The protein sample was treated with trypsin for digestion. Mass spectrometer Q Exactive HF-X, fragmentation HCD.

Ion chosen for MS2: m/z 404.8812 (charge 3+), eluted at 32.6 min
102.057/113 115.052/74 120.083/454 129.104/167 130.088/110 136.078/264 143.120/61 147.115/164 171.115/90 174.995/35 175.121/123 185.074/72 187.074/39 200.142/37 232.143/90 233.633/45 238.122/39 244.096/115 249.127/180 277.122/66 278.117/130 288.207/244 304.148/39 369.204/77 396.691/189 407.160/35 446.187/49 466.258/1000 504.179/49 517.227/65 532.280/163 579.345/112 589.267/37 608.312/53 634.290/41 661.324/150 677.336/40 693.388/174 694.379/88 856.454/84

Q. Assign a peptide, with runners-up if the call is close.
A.
1. IGGEYNIPHGR [99%]

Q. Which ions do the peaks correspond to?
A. 102.057 is imm E; 115.052 is int GG; 136.078 is imm Y; 143.120 is a2; 171.115 is b2; 175.121 is y1; 187.074 is int GE; 200.142 is a3; 232.143 is y2; 233.633 is y4++; 244.096 is int GGE; 278.117 is int YN; 369.204 is y3; 407.160 is int EYN; 466.258 is y4; 579.345 is y5; 634.290 is b6; 693.388 is y6; 856.454 is y7

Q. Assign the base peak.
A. At m/z 466.258: y4, corresponding to the last 4 residues (PHGR), charge 1+.